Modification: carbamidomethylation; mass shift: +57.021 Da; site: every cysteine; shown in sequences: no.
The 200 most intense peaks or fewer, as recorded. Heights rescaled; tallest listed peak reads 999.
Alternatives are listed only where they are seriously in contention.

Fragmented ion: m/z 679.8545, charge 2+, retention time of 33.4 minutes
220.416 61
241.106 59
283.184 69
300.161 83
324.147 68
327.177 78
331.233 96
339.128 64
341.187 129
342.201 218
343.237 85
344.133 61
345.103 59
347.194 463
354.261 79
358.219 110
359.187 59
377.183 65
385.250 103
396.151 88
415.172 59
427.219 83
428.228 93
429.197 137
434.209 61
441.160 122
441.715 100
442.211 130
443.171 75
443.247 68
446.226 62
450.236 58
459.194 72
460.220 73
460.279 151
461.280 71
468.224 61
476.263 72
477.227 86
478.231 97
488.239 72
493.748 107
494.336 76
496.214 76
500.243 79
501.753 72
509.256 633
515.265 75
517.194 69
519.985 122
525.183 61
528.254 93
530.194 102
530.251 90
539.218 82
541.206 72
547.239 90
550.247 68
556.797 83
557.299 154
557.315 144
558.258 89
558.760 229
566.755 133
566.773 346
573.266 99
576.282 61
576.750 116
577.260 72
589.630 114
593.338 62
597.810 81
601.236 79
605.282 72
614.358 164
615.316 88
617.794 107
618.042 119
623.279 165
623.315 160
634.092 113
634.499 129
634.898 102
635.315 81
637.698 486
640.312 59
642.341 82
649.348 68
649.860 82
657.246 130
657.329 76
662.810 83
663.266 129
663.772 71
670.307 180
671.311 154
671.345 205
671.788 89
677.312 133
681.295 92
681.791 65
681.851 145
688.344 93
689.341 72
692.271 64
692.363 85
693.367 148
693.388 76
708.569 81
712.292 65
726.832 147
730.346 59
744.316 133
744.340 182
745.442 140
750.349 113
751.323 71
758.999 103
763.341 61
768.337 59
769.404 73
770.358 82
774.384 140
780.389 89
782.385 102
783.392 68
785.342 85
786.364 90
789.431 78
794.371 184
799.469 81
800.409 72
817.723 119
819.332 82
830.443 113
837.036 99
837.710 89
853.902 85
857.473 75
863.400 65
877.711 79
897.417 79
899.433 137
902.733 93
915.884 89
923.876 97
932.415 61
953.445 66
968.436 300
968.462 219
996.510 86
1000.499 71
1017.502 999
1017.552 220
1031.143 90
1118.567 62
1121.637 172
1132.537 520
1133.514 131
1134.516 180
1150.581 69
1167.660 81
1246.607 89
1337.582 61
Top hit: LLDPNNMTLKAE
Conf.: firm
Alternative assignments: none found
Elemental formula: C58H99N15O20S
Theoretical neutral mass: 1357.6912 Da
Error: +2.4 ppm
Share of listed intensity explained: 23%
Bond coverage: 6 of 11
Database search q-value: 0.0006
Source protein: DUF4170 domain-containing protein (BruAb2_0209, Q579N2)
Taxon: Brucella abortus
Residues the ladder does not order: P4-N6, M7-T8, K10-E12
Ion assignments:
347.194  y3
460.279  y4
692.363  y6
1017.502  y9
509.256  y9++
1132.537  y10
566.773  y10++
623.315  y11++
342.201  b3
899.433  b8
443.247  y4-NH3
558.258  y10-NH3++
597.810  b11-NH3++
671.345  precursor-NH3++
343.237  internal TLK
461.280  y4 M+1

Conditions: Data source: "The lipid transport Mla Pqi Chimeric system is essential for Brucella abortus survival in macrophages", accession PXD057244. The sample was obtained from Brucella abortus. Recorded for this sample: material: cell lysate; extract: Strep-tag affinity pull-down of MpcA (MagStrep XT beads). Digestion enzyme: trypsin. What were the spectra measured on? timsTOF Pro.